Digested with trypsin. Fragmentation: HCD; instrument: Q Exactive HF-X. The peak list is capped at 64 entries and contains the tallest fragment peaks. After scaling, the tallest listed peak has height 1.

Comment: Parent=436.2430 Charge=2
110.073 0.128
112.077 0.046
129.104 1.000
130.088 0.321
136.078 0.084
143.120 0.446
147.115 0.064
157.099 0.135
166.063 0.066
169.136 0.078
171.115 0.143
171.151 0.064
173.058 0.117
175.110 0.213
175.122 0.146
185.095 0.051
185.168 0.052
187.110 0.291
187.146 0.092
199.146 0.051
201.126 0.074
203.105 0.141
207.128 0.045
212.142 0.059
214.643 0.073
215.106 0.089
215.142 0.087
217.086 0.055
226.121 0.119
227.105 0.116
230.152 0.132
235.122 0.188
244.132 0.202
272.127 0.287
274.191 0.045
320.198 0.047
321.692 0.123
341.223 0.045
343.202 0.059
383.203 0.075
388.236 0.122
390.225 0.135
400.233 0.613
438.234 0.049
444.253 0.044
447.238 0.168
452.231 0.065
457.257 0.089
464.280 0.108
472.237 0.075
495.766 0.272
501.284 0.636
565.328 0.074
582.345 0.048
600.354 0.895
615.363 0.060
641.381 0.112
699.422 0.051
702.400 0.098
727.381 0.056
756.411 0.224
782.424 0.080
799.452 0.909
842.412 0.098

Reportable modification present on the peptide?
Yes. The peptide carries the following: deamidation on N1.

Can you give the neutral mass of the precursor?
By the relation M = (m/z − 1.00728) × 2, M is 870.471 Da.

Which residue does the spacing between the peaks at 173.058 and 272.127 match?
It works out to 99.069, which fits valine (V) (residue mass 99.068).

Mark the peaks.
175.12 is y1 +R, 400.23 is y3 +PQ, 501.28 is y4 +T, 600.35 is y5 +V, 699.42 is y6 +V, 173.06 is b2 +N(+0.98)G, 272.13 is b3 +V, 383.20 is y3-NH3, 582.35 is y5-H2O, 244.13 is a3

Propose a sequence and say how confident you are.
N(+0.98)GVVTPQR
How sure: very strong

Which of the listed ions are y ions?
y1, y3, y4, y5 and y6.

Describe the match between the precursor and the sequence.
The error is +17.8 ppm relative to the theoretical m/z of 436.2352.

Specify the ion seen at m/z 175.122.
The peak at m/z 175.122 is y1: the last residue (R), charge 1+.

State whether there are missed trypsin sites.
Zero missed sites.